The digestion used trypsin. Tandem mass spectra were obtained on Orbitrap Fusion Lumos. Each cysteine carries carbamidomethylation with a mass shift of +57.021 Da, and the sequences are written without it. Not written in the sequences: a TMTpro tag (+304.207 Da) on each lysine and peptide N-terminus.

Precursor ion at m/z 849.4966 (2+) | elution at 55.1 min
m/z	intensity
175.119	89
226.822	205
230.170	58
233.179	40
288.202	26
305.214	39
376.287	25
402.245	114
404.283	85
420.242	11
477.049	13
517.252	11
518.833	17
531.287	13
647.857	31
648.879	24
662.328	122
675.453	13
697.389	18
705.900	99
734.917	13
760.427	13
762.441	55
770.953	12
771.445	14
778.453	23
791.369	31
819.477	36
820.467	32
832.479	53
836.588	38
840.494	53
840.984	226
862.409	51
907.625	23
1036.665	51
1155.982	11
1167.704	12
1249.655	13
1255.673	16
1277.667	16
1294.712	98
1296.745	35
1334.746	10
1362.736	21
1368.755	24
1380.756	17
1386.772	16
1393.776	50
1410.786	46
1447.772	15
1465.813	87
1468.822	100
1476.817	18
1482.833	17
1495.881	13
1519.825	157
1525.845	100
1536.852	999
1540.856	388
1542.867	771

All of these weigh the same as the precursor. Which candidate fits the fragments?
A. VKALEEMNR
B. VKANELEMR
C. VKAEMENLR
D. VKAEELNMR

Select C (VKAEMENLR).

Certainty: 99%
Fragment matches: y1 175.119, y2 288.202, whole tag 305.214, a1 376.287, y3 402.245, b1 404.283, b4++ 518.833, y4 531.287, y8++ 647.857, b6++ 648.879, y5 662.328, b7-NH3++ 697.389, b7++ 705.900, b8++ 762.441, y6 791.369, b2 836.588, parent-H2O++ 840.494, parent-NH3++ 840.984, y7 862.409, b3 907.625, b4 1036.665, b5 1167.704, y8 1294.712, b6 1296.745, b7-NH3 1393.776, b7 1410.786